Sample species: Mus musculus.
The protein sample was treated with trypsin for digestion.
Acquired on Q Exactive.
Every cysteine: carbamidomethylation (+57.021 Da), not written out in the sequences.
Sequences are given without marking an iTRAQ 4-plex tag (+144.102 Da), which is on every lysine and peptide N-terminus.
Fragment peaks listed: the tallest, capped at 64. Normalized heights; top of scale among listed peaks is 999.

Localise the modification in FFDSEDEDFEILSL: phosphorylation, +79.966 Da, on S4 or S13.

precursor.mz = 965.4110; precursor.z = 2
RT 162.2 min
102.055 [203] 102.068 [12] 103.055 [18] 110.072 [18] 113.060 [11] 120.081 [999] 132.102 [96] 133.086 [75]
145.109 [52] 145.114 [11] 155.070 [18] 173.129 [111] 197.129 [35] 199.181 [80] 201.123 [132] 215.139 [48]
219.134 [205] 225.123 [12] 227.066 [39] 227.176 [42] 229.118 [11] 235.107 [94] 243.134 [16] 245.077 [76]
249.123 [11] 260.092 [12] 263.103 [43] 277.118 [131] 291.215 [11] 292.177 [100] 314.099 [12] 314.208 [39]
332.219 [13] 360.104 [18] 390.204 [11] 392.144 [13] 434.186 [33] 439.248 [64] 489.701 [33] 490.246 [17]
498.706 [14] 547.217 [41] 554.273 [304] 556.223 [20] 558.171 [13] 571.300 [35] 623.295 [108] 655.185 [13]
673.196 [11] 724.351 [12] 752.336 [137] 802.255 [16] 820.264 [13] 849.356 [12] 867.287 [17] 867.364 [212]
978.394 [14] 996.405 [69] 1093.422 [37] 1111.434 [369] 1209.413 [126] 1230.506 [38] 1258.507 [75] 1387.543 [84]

The site of modification is S4; the peptide is FFDS[Phospho]EDEDFEILSL. Evidence: y2 at 219.134, y3 at 332.219 and b8 at 1209.413. Fits S4. Does not fit S13.

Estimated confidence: 0.99
Annotated peaks:
132.102 → y1
219.134 → y2
332.219 → y3
292.177 → b1
439.248 → b2
554.273 → b3
1209.413 → b8
201.123 → y2-H2O
314.208 → y3-H2O
623.295 → b4-H3PO4
752.336 → b5-H3PO4
867.364 → b6-H3PO4
996.405 → b7-H3PO4
1111.434 → b8-H3PO4
1258.507 → b9-H3PO4
1387.543 → b10-H3PO4
199.181 → int. IL-CO
215.139 → int. EI-CO
225.123 → int. EI-H2O
227.066 → int. ED-H2O
227.176 → int. IL
235.107 → int. FD-CO
243.134 → int. EI
245.077 → int. ED
249.123 → int. FE-CO
263.103 → int. FD
277.118 → int. FE
360.104 → int. DED
390.204 → int. FEI
392.144 → int. EDF
102.055 → Imm-E
120.081 → Imm-F
145.109 → cleaved tag